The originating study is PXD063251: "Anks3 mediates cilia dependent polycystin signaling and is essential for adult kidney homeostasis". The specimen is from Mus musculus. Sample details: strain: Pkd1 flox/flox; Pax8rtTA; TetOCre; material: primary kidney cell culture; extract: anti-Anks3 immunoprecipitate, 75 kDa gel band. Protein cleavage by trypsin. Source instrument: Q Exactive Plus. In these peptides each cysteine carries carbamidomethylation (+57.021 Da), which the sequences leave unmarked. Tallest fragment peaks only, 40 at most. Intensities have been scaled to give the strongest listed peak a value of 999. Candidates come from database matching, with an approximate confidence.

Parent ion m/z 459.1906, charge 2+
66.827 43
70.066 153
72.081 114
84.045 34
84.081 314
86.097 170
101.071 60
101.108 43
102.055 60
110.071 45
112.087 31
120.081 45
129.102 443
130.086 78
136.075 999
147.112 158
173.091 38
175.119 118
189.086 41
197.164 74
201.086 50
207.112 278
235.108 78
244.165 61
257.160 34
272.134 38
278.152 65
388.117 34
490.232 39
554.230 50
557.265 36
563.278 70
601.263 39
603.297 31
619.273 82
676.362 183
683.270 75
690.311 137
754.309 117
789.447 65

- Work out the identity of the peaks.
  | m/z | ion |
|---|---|
| 147.11 | y1 |
| 278.15 | y2 |
| 554.23 | y4 |
| 683.27 | y5 |
| 754.31 | y6 |
| 235.11 | b2 |
| 129.10 | y1-H2O |
| 130.09 | y1-NH3 |
| 490.23 | y4-CH4SO |
| 619.27 | y5-CH4SO |
| 690.31 | y6-CH4SO |
| 207.11 | a2 |
| 173.09 | internal-AE-CO |
| 201.09 | internal-AE |
| 84.05 | imm(E-H2O) |
| 84.08 | imm(K-NH3) |
| 101.11 | imm(K) |
| 102.06 | imm(E) |
| 136.08 | imm(Y) |

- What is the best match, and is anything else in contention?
  YAEM(+15.99)EMK, probability 0.98

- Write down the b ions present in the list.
  b2.

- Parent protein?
  Crooked neck-like protein 1 (Crnkl1, P63154), residues 121 to 127.